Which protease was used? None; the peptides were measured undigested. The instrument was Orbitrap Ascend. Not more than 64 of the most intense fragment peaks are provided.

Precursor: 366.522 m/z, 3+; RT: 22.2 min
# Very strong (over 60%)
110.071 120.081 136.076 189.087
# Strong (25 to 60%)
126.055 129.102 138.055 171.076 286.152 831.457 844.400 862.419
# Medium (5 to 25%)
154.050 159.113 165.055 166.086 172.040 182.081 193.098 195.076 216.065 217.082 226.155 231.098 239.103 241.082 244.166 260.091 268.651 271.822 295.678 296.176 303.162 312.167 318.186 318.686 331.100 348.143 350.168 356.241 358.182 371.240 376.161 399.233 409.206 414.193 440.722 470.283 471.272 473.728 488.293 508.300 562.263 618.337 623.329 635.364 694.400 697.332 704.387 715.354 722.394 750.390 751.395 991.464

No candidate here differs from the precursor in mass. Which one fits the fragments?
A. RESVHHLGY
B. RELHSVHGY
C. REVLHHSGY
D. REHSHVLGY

It is B, RELHSVHGY.

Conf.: 99%
Peak assignments: 182.081 (y1), 239.103 (y2), 376.161 (y3), 562.263 (y5), 350.168 (y6^2), 286.152 (b2), 399.233 (b3), 268.651 (b4^2), 623.329 (b5), 312.167 (b5^2), 722.394 (b6), 303.162 (b5-H2O^2), 704.387 (b6-H2O), 371.240 (a3), 694.400 (a6), 110.071 (H immonium), 136.076 (Y immonium)